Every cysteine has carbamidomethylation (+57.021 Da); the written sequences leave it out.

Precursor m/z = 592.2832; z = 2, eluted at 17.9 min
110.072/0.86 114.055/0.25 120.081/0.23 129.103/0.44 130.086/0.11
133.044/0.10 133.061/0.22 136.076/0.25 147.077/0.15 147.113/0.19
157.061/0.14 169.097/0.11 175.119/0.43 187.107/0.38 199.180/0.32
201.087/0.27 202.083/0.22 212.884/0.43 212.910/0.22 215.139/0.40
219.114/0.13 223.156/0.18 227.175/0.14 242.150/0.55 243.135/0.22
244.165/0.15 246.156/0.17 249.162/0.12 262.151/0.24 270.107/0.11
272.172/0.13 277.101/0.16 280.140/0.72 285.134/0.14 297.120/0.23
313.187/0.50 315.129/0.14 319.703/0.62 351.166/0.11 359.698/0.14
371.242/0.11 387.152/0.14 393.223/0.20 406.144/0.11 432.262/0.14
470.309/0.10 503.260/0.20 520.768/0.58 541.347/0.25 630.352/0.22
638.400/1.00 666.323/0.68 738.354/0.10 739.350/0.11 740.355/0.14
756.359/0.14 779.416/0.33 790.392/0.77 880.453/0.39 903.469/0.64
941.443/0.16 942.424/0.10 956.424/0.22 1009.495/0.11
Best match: SSETLYQEAR
ID confidence: very high
Close rivals: none close
Calculated monoisotopic mass: 1182.5517 Da; Cleavages seen: 7 of 9; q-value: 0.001; Protein match: Eosinophil peroxidase isoform 1 precursor (mpx, A0A8M1P4H4); Protein positions: 422-431; Measured neutral mass: 1182.552 Da; Cleavage: one end was not made by the enzyme; Residues the ladder does not order: Q7-E8
Ion assignments: imm. Y = 136.08; a2 = 147.08; b2-H2O = 157.06; y1 = 175.12; y2 = 246.16; b4-H2O = 387.15; y4 = 503.26; y5 = 666.32; y6 = 779.42; y7 = 880.45; y8 = 1009.50

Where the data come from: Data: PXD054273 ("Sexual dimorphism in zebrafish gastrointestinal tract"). Material from Danio rerio was analysed. Digestion: trypsin. How were the spectra acquired? On Q Exactive HF, using HCD.